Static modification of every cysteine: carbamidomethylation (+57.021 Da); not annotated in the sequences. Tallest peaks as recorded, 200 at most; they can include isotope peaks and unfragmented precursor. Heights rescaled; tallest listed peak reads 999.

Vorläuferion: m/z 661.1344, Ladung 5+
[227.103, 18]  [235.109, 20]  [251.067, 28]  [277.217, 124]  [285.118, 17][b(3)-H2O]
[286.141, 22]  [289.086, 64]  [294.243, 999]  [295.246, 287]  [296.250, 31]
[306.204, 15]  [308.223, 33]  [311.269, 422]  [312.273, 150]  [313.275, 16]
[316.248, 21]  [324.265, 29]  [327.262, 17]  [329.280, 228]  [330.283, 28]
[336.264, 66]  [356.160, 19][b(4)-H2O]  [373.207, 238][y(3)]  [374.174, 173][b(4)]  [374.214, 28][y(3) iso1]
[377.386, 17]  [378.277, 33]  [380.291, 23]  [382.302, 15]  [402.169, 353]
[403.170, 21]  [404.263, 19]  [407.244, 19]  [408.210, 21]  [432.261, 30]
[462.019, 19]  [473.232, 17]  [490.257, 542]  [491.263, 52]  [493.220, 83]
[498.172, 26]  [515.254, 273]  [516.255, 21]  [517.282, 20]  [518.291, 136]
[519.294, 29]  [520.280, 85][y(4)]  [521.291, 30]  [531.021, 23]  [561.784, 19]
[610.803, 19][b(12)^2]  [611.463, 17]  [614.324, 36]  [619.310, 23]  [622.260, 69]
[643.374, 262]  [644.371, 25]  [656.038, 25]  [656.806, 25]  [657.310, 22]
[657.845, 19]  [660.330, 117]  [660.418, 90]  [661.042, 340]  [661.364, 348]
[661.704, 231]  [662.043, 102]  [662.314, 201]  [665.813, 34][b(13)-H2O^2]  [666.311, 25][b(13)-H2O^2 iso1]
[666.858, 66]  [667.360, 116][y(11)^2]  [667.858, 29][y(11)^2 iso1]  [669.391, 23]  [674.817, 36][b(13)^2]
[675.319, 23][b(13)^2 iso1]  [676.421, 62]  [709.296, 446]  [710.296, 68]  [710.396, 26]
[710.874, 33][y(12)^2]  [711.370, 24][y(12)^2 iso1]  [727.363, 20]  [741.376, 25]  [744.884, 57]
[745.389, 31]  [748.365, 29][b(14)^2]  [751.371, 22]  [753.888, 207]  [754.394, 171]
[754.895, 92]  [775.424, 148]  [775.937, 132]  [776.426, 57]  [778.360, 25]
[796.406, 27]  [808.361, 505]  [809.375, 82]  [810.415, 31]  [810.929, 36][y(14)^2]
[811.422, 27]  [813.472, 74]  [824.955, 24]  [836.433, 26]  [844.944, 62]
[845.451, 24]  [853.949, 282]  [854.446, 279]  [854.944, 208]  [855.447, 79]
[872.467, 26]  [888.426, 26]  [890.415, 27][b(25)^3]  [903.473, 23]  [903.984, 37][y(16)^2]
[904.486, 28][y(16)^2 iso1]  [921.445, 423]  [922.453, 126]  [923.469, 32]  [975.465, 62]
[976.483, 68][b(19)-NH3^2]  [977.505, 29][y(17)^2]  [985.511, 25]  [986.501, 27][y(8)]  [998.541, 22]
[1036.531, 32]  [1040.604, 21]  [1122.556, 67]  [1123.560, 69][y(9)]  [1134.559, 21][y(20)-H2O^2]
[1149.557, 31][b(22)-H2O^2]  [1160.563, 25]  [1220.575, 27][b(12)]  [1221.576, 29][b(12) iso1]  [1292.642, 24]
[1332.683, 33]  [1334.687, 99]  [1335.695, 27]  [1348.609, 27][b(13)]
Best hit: STNASFTLGHGFQFVSLSSPLHN[+0.9840]HTLFPEK, favoured; or STNASFTLGHGFQFVSLSSPLHNHTLFPEK as its M+1 isotope, outside chance
Either deamidation, or the instrument picked a heavier isotope.

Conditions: Sample from Homo sapiens. enzyme=trypsin. Peptide fragmentation: HCD.